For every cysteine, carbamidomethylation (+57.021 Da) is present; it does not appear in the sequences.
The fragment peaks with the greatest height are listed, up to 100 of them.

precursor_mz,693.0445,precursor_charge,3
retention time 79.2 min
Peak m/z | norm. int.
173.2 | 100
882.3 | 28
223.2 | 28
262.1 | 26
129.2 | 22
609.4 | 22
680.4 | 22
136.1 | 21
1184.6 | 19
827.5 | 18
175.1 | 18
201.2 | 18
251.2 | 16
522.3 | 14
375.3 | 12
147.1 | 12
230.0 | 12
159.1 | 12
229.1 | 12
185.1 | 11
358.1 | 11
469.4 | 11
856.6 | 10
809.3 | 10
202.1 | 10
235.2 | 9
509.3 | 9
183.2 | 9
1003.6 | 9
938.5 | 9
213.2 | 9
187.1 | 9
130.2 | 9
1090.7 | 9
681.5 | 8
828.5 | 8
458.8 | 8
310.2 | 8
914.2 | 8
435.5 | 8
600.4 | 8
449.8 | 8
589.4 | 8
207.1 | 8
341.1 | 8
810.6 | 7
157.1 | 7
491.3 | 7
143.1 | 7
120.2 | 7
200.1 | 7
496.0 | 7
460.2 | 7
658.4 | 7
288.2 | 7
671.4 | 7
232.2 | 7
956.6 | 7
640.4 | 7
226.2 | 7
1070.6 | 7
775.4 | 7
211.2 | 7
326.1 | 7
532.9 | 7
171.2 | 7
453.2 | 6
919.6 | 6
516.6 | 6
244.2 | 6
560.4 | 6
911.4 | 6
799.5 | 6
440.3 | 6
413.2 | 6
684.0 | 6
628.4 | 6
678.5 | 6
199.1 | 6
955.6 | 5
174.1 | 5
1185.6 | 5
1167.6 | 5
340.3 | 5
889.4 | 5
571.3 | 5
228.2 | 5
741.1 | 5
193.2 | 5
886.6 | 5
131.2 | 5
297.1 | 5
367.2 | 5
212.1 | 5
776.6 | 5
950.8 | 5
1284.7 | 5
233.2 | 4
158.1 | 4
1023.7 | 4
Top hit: GTPPDILVGHSFGGAAVLAAAR
Probability: 0.90
Mods: none
Elemental formula: C93H149N27O27
Cleavages seen: 11 of 21
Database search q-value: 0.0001
Protein's organism: Mycolicibacterium smegmatis
Measured neutral mass: 2076.112 Da
Order not shown by the fragments: G1-T2, P4-V8, G9-H10, G14-A15, L18-A21
Fragment annotation: 157.1: y1-H2O | 159.1: b2 | 175.1: y1 | 229.1: y2-NH3 | 251.2: y5²⁺ | 600.4: y6 | 671.4: y7 | 775.4: b8-H2O | 799.5: y9 | 856.6: y10 | 911.4: y19²⁺ | 1003.6: y11 | 1090.7: y12 | 1284.7: y14

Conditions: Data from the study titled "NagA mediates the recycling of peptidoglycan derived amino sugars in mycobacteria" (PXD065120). The sample originates from Mycolicibacterium smegmatis. Sample conditions: material: whole cells; medium: Middlebrook 7H9; time: mid-exponential phase (OD600 0.8); genotype: wild type. Digestion: trypsin. MS/MS acquired on Orbitrap Fusion. Fragment masses are of low resolution, good to about 0.5 m/z.